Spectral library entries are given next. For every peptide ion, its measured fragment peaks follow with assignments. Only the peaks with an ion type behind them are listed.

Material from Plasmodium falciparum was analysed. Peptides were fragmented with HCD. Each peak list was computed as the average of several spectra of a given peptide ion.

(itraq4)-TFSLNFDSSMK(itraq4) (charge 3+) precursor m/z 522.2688
291.217 100.0 [y1]
422.258 36.6 [y2]
462.250 31.8 [b3-H2O]
480.261 31.3 [b3]
707.390 30.0 [b5]
596.324 29.5 [y4]
145.109 27.8 [tag ion]
509.291 22.0 [y3]
575.335 18.0 [b4-H2O]
246.158 12.0 [b1]
711.351 11.3 [y5]
593.346 10.9 [b4]
263.104 9.9 [FD internal]
393.228 8.9 [b2]
217.098 6.3 [FS-H2O internal]
565.352 5.6 [a4]
104.053 5.1 [M immonium]
228.136 4.8 [LN internal]
693.339 4.7 [y5-H2O]
234.125 4.7 [NF-CO internal]
235.109 4.7 [FS internal]
218.162 4.6 [a1]
175.072 4.4 [SS internal]
452.266 4.3 [a3]
201.125 4.0 [SL internal]
200.141 3.8 [LN-CO internal]
203.067 3.4 [DS internal]
147.077 3.3 [SS-CO internal]
262.120 3.3 [NF internal]
578.312 2.9 [y4-H2O]
679.395 2.8 [a5]
173.129 2.8 [SL-CO internal]
ID confidence: 99%

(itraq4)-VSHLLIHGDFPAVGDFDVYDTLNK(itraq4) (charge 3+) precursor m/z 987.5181
558.818 100.0 [b9 2+]
694.438 68.3 [b5]
291.215 59.1 [y1]
632.352 56.3 [b10 2+]
581.353 54.0 [b4]
619.393 48.9 [y4]
716.398 44.4 [b12 2+]
405.259 43.8 [y2]
807.522 41.2 [b6]
897.481 39.1 [y6]
110.071 38.1 [H immonium]
734.418 30.6 [y5]
468.270 29.4 [b3]
680.879 28.9 [b11 2+]
145.108 24.5 [tag ion]
518.343 23.6 [y3]
310.115 19.8 [HGD internal]
169.097 19.8 [PA internal]
983.003 16.2 [b17 2+]
136.076 15.9 [Y immonium]
996.550 15.1 [y7]
472.794 14.9 [b7 2+]
851.956 14.9 [b15 2+]
1116.630 14.4 [b9]
1430.693 13.9 [y11]
1111.577 12.2 [y8]
553.358 12.0 [a4]
440.214 11.6 [PAVGD internal]
440.274 11.6 [a3]
766.436 11.6 [b13 2+ M+1]
1263.698 11.5 [b10]
765.933 10.8 [b13 2+]
388.232 10.6 [y2-NH3]
501.307 10.5 [b8 2+]
944.581 9.5 [b7]
141.102 9.0 [PA-CO internal]
457.183 9.0 [HGDF internal]
849.433 8.8 [y14 2+]
1258.647 8.5 [y9]
244.178 8.1 [b1]
268.166 7.9 [PAV internal]
263.103 7.8 [DF internal]
435.151 7.6 [GDFD internal]
347.722 7.4 [b5 2+]
338.182 7.1 [SHL internal]
215.139 6.8 [TL internal]
251.150 6.6 [HL internal]
423.199 6.5 [IHGD internal]
195.088 6.4 [HG internal]
451.267 6.1 [SHLL internal]
228.134 6.0 [LN internal]
880.459 6.0 [y6-NH3]
666.443 5.8 [a5]
587.283 5.5 [PAVGDF internal]
272.124 4.9 [VGD internal]
316.166 4.8 [FPA internal]
331.211 4.7 [b2]
325.187 4.6 [PAVG internal]
187.144 4.4 [TL-CO internal]
225.098 4.3 [SH internal]
223.155 4.2 [HL-CO internal]
245.128 4.0 [FP internal]
707.391 3.6 [b12-H2O 2+]
602.365 3.3 [y4-NH3]
879.467 3.2 [y6-H2O]
ID confidence: 99%

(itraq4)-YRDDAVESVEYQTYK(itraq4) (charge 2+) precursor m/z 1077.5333
291.216 100.0 [y1]
454.279 67.2 [y2]
694.330 65.8 [b4]
555.327 51.0 [y3]
1069.029 36.3 [p-NH3 2+]
846.453 28.5 [y5]
1308.619 27.1 [b10]
654.814 24.1 [b10 2+]
145.108 23.4 [tag ion]
993.476 20.9 [b7]
579.302 19.0 [b3]
136.076 18.9 [Y immonium]
677.302 18.2 [b4-NH3]
1068.531 18.1 [p-H2O 2+]
683.385 16.2 [y4]
975.494 15.9 [y6]
1161.590 14.8 [y8]
748.341 13.6 [b5-NH3]
464.276 12.4 [b2]
666.361 12.1 [y4-NH3]
562.271 11.5 [b3-NH3]
864.436 10.6 [b6]
1280.625 10.3 [a10]
765.368 10.1 [b5]
540.759 9.9 [b8 2+]
965.483 8.8 [a7]
1179.582 8.6 [b9]
1080.510 8.5 [b8]
1460.743 8.1 [y11]
841.895 7.5 [b13-H2O 2+]
ID confidence: 99%

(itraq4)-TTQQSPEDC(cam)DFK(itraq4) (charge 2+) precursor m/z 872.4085
438.284 100.0 [y2]
603.322 42.7 [b4]
1054.464 30.5 [y7]
291.215 28.5 [y1]
713.340 27.2 [y4]
475.263 24.7 [b3]
690.355 22.8 [b5]
672.344 19.7 [b5-H2O]
1141.492 13.8 [y8]
863.901 13.1 [p-NH3 2+]
863.403 11.1 [p-H2O 2+]
246.156 11.1 [b1]
553.313 9.9 [y3]
575.328 9.2 [a4]
828.369 8.4 [y5]
145.108 8.4 [tag ion]
447.269 8.2 [a3]
218.161 7.1 [a1]
1031.476 6.3 [b8]
662.360 6.0 [a5]
1252.531 4.6 [y9-NH3]
347.205 4.6 [b2]
329.195 2.7 [b2-H2O]
ID confidence: 99%

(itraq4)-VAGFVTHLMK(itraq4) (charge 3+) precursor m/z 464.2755
422.256 100.0 [y2]
535.340 68.4 [y3]
291.215 65.6 [y1]
519.305 55.4 [b4]
491.311 52.8 [a4]
618.374 26.4 [b5]
372.237 25.5 [b3]
701.412 24.0 [b6-H2O]
145.109 19.8 [tag ion]
672.400 13.0 [y4]
719.422 7.9 [b6]
251.151 7.7 [HL internal]
244.178 7.0 [b1]
223.156 6.8 [HL-CO internal]
239.114 6.7 [TH internal]
773.448 6.4 [y5]
336.703 6.2 [y4 2+]
590.379 5.6 [a5]
216.182 4.6 [a1]
574.326 4.0 [y9 2+]
315.215 3.8 [b2]
352.199 3.3 [THL internal]
428.744 3.0 [b7 2+]
221.104 2.3 [TH-H2O internal]
565.315 2.2 [y9-H2O 2+]
211.119 2.2 [TH-CO internal]
276.134 2.1 [AGF internal]
404.246 1.8 [y2-H2O]
274.188 1.8 [y1-NH3]
201.124 1.7 [VT internal]
538.805 1.6 [y8 2+]
387.225 1.5 [y5 2+]
872.518 1.4 [y6]
419.739 1.4 [b7-H2O 2+]
183.113 1.0 [VT-H2O internal]
334.187 1.0 [THL-H2O internal]
ID confidence: 99%